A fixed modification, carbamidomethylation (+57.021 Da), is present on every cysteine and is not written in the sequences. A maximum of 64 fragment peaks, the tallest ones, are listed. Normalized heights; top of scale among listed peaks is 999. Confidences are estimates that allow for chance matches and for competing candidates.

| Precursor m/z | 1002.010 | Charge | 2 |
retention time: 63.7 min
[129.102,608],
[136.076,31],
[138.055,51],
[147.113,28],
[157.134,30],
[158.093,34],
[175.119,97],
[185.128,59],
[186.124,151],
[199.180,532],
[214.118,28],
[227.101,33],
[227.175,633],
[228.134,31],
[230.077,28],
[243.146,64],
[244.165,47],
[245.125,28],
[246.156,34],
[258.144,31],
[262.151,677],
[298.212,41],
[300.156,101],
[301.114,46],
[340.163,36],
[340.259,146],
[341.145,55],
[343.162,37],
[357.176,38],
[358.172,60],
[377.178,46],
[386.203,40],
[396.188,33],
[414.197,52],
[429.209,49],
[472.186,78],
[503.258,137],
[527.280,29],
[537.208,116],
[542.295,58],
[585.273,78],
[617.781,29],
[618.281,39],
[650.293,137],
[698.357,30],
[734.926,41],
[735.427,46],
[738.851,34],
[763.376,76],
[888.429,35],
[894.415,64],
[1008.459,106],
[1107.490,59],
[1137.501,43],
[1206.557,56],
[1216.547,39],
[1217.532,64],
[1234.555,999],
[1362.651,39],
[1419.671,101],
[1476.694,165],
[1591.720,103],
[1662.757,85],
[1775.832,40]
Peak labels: 175.119 y1+ +R, 262.151 y2+ +S, 377.178 y3+ +D, 537.208 y4+ +C, 650.293 y5+ +I, 763.376 y6+ +I, 894.415 y7+ +M, 1008.459 y8+ +N, 1137.501 y9+ +E, 1234.555 y10+ +P, 617.781 y10++, 1362.651 y11+ +K, 1419.671 y12+ +G, 1476.694 y13+ +G, 738.851 y13++, 1591.720 y14+ +D, 1662.757 y15+ +A, 1775.832 y16+ +L, 888.429 y16++, 227.175 b2+ +LI, 340.259 b3+ +L, 158.093 y1-NH3+, 245.125 y2-NH3+, 1216.547 y10-H2O+, 1217.532 y10-NH3+, 199.180 a2+, 157.134 internal-LA-CO, 185.128 internal-LA, 186.124 internal-GK, 227.101 internal-PE, 230.077 internal-DGG, 243.146 internal-GGK, 298.212 internal-ILA, 300.156 internal-LAD, 301.114 internal-ADGG, 341.145 internal-PEN, 357.176 internal-LADG, 358.172 internal-DGGK, 472.186 internal-PENM, 585.273 internal-PENMI, 698.357 internal-PENMII, 618.281 y10++ isotope
Candidates: {"LILADGGKPENMIICDSR with an M+1 precursor": 0.90}
Modifications: only the fixed ones | Calculated monoisotopic mass: 2001.0023 Da | Cleavages seen: 16 of 17 | Precursor neutral mass: 2002.005 Da (M+1 peak) | Residues whose order the peaks leave open: none

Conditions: The specimen is from Treponema denticola ATCC 35405. Sample details: strain: ATCC 35405. The sample was digested using trypsin. The peptides were measured on Q Exactive.